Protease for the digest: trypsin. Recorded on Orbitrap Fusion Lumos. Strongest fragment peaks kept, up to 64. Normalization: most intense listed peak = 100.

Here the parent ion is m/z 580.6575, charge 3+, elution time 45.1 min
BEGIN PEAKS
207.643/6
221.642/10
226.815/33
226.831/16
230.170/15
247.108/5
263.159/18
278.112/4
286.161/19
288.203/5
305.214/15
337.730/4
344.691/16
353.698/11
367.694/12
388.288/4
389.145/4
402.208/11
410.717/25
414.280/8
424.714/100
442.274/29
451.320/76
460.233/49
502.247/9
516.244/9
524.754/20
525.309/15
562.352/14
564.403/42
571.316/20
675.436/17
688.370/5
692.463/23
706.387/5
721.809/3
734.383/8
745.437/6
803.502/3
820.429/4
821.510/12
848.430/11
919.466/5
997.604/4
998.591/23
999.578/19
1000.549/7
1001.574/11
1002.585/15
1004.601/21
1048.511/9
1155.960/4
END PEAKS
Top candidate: [TMTpro]-HT[Formyl]YNAEQLK[TMTpro]
Certainty: high
Alternative assignments: none close
Elemental formula: C65[13C]14H124N16[15N]4O23
Calculated monoisotopic mass: 1738.9499 Da
Error: +0.4 ppm
Matched intensity: 61%
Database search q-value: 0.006
Species: Bdellovibrio bacteriovorus
Order not fixed by the main ion series: none
Peak assignments:
221.64,b1^2
278.11,internal YN
286.16,b2^2
305.21,cleaved tag
367.69,b3^2
414.28,a1
424.71,b4^2
442.27,b1
451.32,y1
460.23,b5^2
516.24,b6-NH3^2
524.75,b6^2
564.40,y2
571.32,b2
675.44,y3-NH3
692.46,y3
706.39,a3
734.38,b3
803.50,y4-H2O
820.43,a4
821.51,y4
848.43,b4
919.47,b5
1048.51,b6